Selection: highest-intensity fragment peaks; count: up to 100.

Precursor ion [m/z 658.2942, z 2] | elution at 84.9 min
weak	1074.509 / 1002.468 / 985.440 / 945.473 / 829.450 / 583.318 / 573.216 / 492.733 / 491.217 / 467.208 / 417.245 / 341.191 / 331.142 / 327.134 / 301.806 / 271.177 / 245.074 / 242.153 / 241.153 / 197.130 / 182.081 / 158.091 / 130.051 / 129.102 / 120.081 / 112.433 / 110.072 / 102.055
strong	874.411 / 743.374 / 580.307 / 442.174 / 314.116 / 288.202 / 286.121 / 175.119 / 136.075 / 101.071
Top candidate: C[Pyro-carbamidomethyl]GIQMYYELR - 70%
Precursor neutral mass: 1314.574 Da
Peaks accounted for: 743.374 (y5), 874.411 (y6), 580.307 (y4), 442.174 (b4), 286.121 (a3), 314.116 (b3), 288.202 (y2), 136.075 (immonium Y), 175.119 (y1), 101.071 (immonium Q), 1002.468 (y7), 985.440 (y7-NH3), 417.245 (y3), 492.733 (y7-H2O++), 573.216 (b5), 327.134 (int(YY)), 158.091 (y1-NH3), 102.055 (immonium E), 271.177 (y2-NH3)

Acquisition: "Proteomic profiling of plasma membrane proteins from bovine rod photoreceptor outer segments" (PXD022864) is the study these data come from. Species listed for the study: Bos taurus and Mus musculus. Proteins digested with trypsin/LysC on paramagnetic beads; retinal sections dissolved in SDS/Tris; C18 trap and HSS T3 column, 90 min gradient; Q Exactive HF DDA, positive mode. The sample: material: retina serial section; section number: 2. The proteins were cleaved with trypsin. Spectra from Q Exactive HF, fragmentation method HCD.